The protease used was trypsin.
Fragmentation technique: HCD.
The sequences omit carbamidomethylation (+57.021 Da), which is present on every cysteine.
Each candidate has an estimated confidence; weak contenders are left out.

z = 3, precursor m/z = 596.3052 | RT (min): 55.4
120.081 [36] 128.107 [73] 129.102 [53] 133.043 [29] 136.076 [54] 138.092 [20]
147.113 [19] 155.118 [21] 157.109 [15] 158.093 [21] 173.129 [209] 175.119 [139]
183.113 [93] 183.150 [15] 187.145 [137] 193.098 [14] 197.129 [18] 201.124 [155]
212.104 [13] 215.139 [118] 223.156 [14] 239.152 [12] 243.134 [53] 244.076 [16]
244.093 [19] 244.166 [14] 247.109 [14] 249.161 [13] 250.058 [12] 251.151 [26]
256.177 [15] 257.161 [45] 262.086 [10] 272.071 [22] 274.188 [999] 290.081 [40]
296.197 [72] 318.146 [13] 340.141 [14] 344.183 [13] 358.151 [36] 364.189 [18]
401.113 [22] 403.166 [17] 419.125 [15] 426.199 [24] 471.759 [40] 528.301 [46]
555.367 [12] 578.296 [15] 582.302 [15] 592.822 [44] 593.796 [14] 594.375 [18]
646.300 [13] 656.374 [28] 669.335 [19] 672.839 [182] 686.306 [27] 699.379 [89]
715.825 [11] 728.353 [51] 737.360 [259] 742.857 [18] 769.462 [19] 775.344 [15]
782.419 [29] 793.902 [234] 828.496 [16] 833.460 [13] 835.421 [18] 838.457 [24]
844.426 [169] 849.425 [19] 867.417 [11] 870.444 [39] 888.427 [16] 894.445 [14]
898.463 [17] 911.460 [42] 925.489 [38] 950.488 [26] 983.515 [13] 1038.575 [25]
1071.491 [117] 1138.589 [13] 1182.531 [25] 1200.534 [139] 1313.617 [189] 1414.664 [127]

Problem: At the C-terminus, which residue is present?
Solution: It is arginine (R).

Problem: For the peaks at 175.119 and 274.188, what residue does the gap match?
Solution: The match is valine (V): gap 99.069, residue mass 99.068.

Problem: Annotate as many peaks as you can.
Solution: C(cam) immonium 133.04, y1-H2O 157.11, y1-NH3 158.09, a2 173.13, y1 175.12, b2-H2O 183.11, internal TL-CO 187.15, internal TL-H2O 197.13, b2 201.12, internal PN 212.10, internal TL 215.14, internal LE 243.13, y2-H2O 256.18, y2-NH3 257.16, internal EC-CO 262.09, internal EC-H2O 272.07, y2 274.19, internal EC 290.08, b3-H2O 296.20, internal TLE 344.18, internal ECE-H2O 401.11, internal LEC 403.17, internal ECE 419.13, internal PNVD 426.20, y8²⁺ 471.76, y9²⁺ 528.30, y10²⁺ 592.82, y11²⁺ 672.84, y6 699.38, y12-H2O²⁺ 728.35, y12²⁺ 737.36, y13²⁺ 793.90, y14-H2O²⁺ 835.42, y7-NH3 838.46, y14²⁺ 844.43, y8-NH3 925.49, y9-NH3 1038.58

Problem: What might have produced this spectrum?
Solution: VTLECELSRPNVDVR - highly likely, 90%